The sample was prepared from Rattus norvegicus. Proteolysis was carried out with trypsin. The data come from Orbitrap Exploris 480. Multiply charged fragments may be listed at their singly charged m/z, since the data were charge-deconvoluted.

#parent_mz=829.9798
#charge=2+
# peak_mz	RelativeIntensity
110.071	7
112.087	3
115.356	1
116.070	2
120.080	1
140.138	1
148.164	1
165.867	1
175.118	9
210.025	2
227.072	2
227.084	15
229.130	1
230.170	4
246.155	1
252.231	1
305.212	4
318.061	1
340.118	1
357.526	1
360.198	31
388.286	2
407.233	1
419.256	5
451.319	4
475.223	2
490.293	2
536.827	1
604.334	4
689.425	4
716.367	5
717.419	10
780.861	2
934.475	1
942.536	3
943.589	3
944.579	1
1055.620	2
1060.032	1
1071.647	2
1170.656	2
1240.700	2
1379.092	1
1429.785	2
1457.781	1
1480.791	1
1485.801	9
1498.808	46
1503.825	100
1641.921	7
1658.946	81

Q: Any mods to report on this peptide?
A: Yes, this peptide has a TMTpro tag on the N-terminus.

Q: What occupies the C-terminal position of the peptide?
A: Arginine [R].

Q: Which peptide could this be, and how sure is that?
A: {"[+304.2071]-NANILLQIDNAR": 0.95}

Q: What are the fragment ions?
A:
* 175.12 = y1
* 246.16 = y2
* 360.20 = y3
* 475.22 = y4
* 716.37 = y6
* 942.54 = y8
* 1055.62 = y9
* 1240.70 = y11
* 419.26 = b1
* 490.29 = b2
* 604.33 = b3
* 717.42 = b4
* 943.59 = b6
* 1071.65 = b7
* 229.13 = y2-NH3
* 689.43 = a4
* 1658.95 = prec
* 112.09 = imm(R-NH3)
* 305.21 = whole tag